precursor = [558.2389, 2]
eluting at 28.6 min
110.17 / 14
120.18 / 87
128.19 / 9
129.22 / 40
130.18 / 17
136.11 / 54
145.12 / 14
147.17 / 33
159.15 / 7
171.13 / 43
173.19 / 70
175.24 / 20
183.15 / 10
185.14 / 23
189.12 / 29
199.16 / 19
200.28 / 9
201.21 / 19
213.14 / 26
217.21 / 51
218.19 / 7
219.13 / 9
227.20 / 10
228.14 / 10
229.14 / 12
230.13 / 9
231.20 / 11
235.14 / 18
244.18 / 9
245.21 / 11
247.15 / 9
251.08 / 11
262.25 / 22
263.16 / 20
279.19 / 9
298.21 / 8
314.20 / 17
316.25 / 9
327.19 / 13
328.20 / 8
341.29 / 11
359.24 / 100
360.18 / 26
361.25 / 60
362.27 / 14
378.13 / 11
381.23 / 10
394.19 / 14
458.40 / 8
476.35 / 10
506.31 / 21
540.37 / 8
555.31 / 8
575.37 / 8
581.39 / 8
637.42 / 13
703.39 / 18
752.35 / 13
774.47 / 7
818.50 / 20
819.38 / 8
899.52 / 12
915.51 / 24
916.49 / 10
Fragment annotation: 120.18 is immonium F, 129.22 is y1-H2O, 147.17 is y1, 189.12 is a2, 199.16 is b2-H2O, 217.21 is b2, 244.18 is y2-H2O, 262.25 is y2, 359.24 is y3, 360.18 is y3 isotope, 506.31 is y4, 637.42 is y5, 752.35 is y6, 899.52 is y7
Candidate peptides:
- TDFDMFPDK (99%)
Modified residues: none | Formula: C50H70N10O17S | Mass error: -0.8 ppm | Share of listed intensity explained: 37% | Bonds covered: 7 of 8 | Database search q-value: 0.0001 | Protein: Alpha-1,4 glucan phosphorylase (409267, A0A7M7GQ45) | Neutral mass: 1114.463 Da | Order not shown by the fragments: T1-D2

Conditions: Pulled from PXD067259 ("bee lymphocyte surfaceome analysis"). Derived from Apis mellifera. Sample conditions: material: hemocytes; extract: cell-surface tryptic shaving peptides. Cleavage enzyme: trypsin. Acquisition: HCD on Orbitrap Exploris 240. Fragments were measured at unit resolution, so match them within 0.5 m/z.